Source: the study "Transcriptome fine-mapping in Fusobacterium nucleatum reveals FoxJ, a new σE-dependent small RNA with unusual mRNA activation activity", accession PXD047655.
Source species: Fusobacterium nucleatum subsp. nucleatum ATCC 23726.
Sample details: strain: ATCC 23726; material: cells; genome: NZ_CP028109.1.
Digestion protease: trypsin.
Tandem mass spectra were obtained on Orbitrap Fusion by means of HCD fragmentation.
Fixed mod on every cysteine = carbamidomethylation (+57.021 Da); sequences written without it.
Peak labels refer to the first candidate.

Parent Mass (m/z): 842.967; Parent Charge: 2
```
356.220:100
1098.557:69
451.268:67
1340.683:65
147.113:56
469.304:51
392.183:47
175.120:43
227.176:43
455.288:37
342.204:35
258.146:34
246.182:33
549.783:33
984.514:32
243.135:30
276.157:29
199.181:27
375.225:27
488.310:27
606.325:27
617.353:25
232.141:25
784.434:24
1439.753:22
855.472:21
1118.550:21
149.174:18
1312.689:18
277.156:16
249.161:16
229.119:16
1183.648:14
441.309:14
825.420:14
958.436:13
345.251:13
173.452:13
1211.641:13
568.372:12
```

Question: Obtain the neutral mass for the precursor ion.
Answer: 1683.919 Da, calculated as (m/z − 1.00728) × 2.

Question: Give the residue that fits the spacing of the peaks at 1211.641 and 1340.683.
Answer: The gap comes to 129.042. The residue that fits is glutamate (E), residue mass 129.043.

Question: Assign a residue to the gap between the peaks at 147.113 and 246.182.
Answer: Gap 99.069: valine (V), residue mass 99.068.

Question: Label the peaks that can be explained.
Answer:
y1 +K: 147.113
y2 +V: 246.182
y3 +V: 345.251
b7: 784.434
b8 +A: 855.472
b9 +E: 984.514
b10 +N: 1098.557
b10^2: 549.783
b11 +I: 1211.641
b11^2: 606.325
b12 +E: 1340.683
b13 +V: 1439.753
a11: 1183.648
a12: 1312.689
IEV internal: 342.204

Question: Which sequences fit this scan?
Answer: INRETGLAENIEVVK, probability 99%

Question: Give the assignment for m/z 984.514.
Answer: What appears at m/z 984.514 is b9, namely the first 9 residues (INRETGLAE), charge 1+.

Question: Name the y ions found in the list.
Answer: y1, y2 and y3.

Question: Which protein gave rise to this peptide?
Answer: Permease, YjgP/YjgQ family (HMPREF0397_0165, D5RAD0), residues 167 to 181.